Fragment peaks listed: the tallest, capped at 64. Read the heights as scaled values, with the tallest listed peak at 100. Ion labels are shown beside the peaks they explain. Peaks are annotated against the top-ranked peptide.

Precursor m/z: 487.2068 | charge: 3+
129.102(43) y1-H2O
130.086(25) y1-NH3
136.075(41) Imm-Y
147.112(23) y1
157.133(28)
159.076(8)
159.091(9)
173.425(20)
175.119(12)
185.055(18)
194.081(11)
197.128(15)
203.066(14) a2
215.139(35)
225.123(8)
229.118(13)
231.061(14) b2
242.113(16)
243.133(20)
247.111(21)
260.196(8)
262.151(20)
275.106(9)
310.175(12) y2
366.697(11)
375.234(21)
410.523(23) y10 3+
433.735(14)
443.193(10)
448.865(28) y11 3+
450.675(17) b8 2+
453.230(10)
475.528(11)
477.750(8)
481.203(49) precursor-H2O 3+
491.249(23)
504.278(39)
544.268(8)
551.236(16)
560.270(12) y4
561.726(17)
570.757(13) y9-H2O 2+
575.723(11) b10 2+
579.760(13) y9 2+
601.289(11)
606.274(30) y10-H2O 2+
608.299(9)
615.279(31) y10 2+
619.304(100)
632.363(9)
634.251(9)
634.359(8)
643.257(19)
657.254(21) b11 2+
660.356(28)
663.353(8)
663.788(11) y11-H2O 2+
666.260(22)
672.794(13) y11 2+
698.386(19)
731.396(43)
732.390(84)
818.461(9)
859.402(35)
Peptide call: DDAGKFLDSYYK with a calcium ion in place of two protons (+37.947 Da) (unlocalised)
Confidence: probable
Measured neutral mass: 1458.599 Da

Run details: The sample: material: cell lysate; treatment: vehicle (DMSO); time: 4 h. Cleaved with trypsin. The mass spectrometer used for acquisition was Orbitrap Fusion.